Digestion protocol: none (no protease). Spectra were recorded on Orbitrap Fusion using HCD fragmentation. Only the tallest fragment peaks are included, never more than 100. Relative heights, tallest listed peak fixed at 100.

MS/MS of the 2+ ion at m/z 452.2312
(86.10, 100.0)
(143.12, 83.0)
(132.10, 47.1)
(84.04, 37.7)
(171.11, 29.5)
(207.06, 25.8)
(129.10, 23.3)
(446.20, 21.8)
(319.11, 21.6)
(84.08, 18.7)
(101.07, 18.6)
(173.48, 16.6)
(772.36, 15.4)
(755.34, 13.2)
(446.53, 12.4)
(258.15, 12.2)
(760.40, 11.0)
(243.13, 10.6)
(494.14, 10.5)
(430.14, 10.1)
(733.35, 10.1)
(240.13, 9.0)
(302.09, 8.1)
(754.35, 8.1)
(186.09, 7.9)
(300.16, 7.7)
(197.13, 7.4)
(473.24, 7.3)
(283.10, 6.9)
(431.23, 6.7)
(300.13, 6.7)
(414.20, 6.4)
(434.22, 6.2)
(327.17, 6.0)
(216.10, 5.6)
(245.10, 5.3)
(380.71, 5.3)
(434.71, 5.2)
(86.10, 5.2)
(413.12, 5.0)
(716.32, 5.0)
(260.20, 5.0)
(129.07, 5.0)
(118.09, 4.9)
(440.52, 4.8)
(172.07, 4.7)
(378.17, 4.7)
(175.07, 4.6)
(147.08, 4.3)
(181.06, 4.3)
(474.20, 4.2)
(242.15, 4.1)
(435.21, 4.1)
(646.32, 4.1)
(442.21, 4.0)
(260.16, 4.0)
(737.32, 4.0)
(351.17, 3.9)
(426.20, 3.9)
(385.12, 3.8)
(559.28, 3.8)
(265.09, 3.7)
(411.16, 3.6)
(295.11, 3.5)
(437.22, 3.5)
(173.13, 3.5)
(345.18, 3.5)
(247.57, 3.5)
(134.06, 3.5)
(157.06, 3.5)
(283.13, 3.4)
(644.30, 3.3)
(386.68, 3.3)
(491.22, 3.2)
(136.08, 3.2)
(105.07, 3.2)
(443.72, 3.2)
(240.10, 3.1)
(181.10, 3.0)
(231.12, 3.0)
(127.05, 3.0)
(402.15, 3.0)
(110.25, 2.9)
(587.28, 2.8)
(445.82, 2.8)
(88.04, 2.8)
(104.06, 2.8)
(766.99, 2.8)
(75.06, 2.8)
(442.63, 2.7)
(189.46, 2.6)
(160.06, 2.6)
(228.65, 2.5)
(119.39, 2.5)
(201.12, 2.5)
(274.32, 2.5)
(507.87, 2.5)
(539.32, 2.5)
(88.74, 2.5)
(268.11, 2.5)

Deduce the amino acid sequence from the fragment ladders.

The precursor ion at m/z 452.2312 carries charge 2+, so its neutral mass is 902.448 Da.

y ladder (C-terminus first), start = water + proton (19.018):
y1 132.10: +113.08 = L/I
y2 260.16: +128.06 = Q
y4 431.23: +171.07 = a gap consistent with G + N
y5 559.28: +128.05 = Q
y6 646.32: +87.04 = S
y7 733.35: +87.03 = S
The gap from the last y ion to the whole peptide (MH+) is 170.11, which corresponds to a gap consistent with A + V, or G + L/I

We read the b series from the N-terminus, starting from a proton (1.007):
b2 171.11: +170.10 = a gap consistent with A + V, or G + L/I
b3 258.15: +87.04 = S
b4 345.18: +87.03 = S
b5 473.24: +128.06 = Q
b6 587.28: +114.04 = N
b7 644.30: +57.02 = G
b8 772.36: +128.06 = Q
Last b ion to MH+ minus water: 113.08 = L/I

What the steps support is [170.10]SSQNGQL; they leave the rest open. Any L could be I.

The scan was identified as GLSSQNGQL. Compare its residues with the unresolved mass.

GL accounts for the 170.10 gap (calc. 170.106).
Whole peptide: calculated 902.446 Da, measured 902.448.

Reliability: very high
Fragment matches:
y1: 132.10
y2: 260.16
y4: 431.23
y5: 559.28
y6: 646.32
y7: 733.35
b2: 171.11
b3: 258.15
b4: 345.18
b5: 473.24
b6: 587.28
b7: 644.30
b8: 772.36
y2-H2O: 242.15
y2-NH3: 243.13
y3-NH3: 300.16
y4-NH3: 414.20
y7-NH3: 716.32
b3-H2O: 240.13
b4-H2O: 327.17
b8-H2O: 754.35
b8-NH3: 755.34
a2: 143.12
parent-NH3 2+: 443.72
int. SS-CO: 147.08
int. SS-H2O: 157.06
int. NG: 172.07
int. LS-CO: 173.13
int. SS: 175.07
int. GQ: 186.09
int. LS: 201.12
int. SQ: 216.10
int. QNG: 300.13
imm(Q-NH3): 84.04
imm(L/I): 86.10
imm(Q): 101.07